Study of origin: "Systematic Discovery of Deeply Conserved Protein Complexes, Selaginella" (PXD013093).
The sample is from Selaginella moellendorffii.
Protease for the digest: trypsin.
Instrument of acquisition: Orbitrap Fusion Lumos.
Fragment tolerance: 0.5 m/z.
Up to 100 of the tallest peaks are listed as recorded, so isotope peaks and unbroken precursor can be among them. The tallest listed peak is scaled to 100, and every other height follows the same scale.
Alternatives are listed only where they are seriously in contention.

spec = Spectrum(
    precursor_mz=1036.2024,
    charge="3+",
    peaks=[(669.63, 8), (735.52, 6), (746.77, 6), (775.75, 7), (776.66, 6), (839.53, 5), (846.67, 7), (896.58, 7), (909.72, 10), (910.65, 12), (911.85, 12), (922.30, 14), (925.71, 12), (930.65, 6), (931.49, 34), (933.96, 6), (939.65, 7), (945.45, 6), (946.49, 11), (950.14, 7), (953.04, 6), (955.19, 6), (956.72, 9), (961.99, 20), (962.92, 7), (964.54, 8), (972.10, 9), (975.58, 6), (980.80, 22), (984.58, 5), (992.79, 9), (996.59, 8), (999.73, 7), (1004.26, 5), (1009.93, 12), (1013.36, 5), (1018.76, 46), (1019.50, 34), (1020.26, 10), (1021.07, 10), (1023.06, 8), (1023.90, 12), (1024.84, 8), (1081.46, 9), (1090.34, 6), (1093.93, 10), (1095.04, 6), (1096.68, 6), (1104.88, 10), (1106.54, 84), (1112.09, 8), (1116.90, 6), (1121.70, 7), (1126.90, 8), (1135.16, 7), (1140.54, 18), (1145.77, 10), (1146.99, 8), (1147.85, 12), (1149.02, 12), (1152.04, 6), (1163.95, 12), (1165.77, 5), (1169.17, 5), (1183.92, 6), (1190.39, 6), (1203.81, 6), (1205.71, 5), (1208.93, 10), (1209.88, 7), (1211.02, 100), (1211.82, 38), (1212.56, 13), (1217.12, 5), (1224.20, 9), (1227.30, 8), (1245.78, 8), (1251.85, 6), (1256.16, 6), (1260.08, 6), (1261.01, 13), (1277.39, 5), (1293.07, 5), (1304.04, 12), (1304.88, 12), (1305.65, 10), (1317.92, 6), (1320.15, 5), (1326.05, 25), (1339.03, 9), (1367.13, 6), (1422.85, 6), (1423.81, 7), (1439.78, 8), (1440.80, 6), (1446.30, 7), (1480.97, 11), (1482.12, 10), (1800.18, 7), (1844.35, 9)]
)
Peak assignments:
b7-H2O	669.63
y7	775.75
b10 or b19^2+	980.80
y19-H2O^2+	1104.88
y9	1147.85
y21^2+	1211.02
y10	1261.01
y23^2+	1304.04
y11	1317.92
b27^2+	1480.97
Peptide matches: {"ALQSTSVPPVSFLLSDFGLWWSQDLANK": "90%"}
Modifications: none; Theoretical neutral mass: 3105.5811 Da; Bonds covered: 7 of 27; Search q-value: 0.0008; Protein match: Glycosyltransferase (SELMODRAFT_165329, D8QU40); Organism: Selaginella moellendorffii; Neutral mass: 3105.585 Da; Stretches of unproven order: A1-T5, S6-V7, P8-F17, S22-N27